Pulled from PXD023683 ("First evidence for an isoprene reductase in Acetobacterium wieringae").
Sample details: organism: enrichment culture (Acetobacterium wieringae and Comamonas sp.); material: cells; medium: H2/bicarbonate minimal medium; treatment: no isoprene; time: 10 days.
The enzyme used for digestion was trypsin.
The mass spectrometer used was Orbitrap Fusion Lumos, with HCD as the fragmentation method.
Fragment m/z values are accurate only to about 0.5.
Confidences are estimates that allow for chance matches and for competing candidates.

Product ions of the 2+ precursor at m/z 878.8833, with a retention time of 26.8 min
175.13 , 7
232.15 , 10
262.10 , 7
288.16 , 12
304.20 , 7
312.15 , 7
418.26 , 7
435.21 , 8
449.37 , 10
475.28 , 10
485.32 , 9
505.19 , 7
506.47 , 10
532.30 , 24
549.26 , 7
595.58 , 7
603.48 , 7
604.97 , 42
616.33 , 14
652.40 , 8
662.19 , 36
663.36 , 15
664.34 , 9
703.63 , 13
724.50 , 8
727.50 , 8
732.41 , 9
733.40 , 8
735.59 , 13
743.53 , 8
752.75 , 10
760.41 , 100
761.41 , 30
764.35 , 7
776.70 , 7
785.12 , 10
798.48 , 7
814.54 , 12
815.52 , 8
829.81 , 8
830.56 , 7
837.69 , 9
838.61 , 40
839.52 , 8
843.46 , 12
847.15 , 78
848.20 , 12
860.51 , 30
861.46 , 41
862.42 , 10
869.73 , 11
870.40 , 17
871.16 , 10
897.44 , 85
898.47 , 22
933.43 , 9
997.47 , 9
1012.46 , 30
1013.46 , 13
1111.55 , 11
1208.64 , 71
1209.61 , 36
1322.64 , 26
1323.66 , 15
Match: GMVM[Oxidation]NPVDHPMGGGEGR [fairly high]; GM[Oxidation]VMNPVDHPMGGGEGR [very low]
Same sequence; the site is what is uncertain.
PTMs: oxidation on M4 | Monoisotopic mass: 1755.7491 Da | Precursor mass error: +1.7 ppm | Matched intensity: 62% | Bonds covered: 14 of 16 | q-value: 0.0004 | Stretches of unproven order: G1-M2, G14-E15
Assigned peaks (top candidate): [(175.13, "y1"), (232.15, "y2"), (288.16, "b3"), (418.26, "y4"), (435.21, "b4"), (449.37, "y9 2+"), (475.28, "y5"), (532.30, "y6"), (549.26, "b5"), (604.97, "y12 2+"), (662.19, "y13 2+"), (663.36, "y7"), (727.50, "b7-H2O"), (735.59, "y14 2+"), (760.41, "y8"), (761.41, "y8 isotope"), (785.12, "y15 2+"), (843.46, "b8-NH3"), (860.51, "b8"), (869.73, "parent-H2O 2+"), (897.44, "y9"), (898.47, "y9 isotope"), (997.47, "b9"), (1012.46, "y10"), (1013.46, "y10 isotope"), (1111.55, "y11"), (1208.64, "y12"), (1209.61, "y12 isotope"), (1322.64, "y13"), (1323.66, "y13 isotope")]